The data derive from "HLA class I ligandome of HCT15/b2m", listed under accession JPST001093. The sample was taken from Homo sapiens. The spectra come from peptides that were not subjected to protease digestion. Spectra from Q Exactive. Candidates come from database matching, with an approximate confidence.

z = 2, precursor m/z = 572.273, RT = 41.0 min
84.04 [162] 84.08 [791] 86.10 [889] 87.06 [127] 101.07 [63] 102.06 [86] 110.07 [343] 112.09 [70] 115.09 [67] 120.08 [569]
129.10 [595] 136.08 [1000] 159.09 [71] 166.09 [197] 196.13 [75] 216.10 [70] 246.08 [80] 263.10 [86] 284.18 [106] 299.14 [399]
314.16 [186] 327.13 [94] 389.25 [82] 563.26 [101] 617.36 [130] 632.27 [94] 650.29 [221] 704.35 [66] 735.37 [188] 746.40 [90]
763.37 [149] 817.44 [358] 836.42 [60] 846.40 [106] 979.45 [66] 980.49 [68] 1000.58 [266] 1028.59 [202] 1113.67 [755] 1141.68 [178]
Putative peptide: RYNESLTNF (secure, 99%)
Molecular formula: C50H74N14O17; Matched intensity: 43%; Backbone bonds with an ion: 4 of 8; Source protein: CCR4-NOT transcription complex subunit 6 (CNOT6, Q9ULM6); Protein positions: 441-449; Measured neutral mass: 1142.531 Da; Order taken from the database: R1-E4, T7-N8
Peak identities:
| m/z | ion |
|---|---|
| 84.04 | imm. E-H2O |
| 86.10 | imm. L/I |
| 87.06 | imm. N |
| 102.06 | imm. E |
| 112.09 | imm. R-NH3 |
| 120.08 | imm. F |
| 136.08 | imm. Y |
| 166.09 | y1 |
| 263.10 | y2-NH3 |
| 563.26 | b4 |
| 632.27 | b5-H2O |
| 650.29 | b5 |
| 735.37 | a6 |
| 763.37 | b6 |
| 846.40 | b7-H2O |
Probable second peptide in the scan: YYAEVETRI (2+), giving b2 327.13, y3 389.25, y5 617.36, y6 746.40, y7 817.44